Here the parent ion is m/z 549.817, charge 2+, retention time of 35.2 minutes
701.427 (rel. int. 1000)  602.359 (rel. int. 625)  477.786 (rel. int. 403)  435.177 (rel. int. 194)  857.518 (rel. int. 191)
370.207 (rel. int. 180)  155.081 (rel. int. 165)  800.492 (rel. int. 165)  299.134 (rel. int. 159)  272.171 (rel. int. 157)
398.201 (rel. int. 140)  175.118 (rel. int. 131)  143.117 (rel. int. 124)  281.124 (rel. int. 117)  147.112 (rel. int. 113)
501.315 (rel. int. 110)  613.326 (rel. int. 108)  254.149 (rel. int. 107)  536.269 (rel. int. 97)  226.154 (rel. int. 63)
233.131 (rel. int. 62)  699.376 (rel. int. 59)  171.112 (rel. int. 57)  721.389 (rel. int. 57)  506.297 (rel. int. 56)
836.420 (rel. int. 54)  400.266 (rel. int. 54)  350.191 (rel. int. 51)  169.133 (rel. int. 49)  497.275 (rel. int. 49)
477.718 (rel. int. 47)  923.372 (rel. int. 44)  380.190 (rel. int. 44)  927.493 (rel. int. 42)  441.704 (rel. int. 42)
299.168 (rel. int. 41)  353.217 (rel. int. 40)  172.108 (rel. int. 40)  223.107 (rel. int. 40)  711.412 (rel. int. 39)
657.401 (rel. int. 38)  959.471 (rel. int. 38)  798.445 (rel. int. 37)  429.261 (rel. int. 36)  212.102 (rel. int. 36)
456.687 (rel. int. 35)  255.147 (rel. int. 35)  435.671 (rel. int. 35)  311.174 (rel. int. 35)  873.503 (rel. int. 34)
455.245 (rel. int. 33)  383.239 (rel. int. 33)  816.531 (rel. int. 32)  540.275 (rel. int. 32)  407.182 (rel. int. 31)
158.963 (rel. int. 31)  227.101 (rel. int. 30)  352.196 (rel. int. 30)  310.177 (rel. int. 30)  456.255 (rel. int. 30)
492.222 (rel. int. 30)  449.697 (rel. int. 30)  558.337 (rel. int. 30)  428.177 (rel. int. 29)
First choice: SGPGVVTTKPR
Estimated probability: 99%
Bonds covered: 10 of 10; Taxon: Rattus norvegicus; Residues whose order the peaks leave open: none
Peak annotations:
- 175.118: y1
- 272.171: y2
- 400.266: y3
- 501.315: y4
- 602.359: y5
- 701.427: y6
- 800.492: y7
- 857.518: y8
- 429.261: y8 2+
- 477.786: y9 2+
- 506.297: y10 2+
- 299.134: b4
- 398.201: b5
- 497.275: b6
- 699.376: b8
- 255.147: y2-NH3
- 383.239: y3-NH3
- 281.124: b4-H2O
- 380.190: b5-H2O
- 370.207: a5
- 155.081: internal-GP
- 212.102: internal-GPG
- 226.154: internal-KP
- 254.149: internal-PGV
- 353.217: internal-PGVV

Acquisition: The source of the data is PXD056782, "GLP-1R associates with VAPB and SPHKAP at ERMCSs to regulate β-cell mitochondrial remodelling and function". Sample source (organism): Rattus norvegicus. Conditions of this sample: material: beta cell line (insulinoma cells); extract: anti-FLAG co-immunoprecipitate, on-bead tryptic digest. Digest: trypsin. Tandem mass spectra were obtained on Q Exactive by means of HCD fragmentation.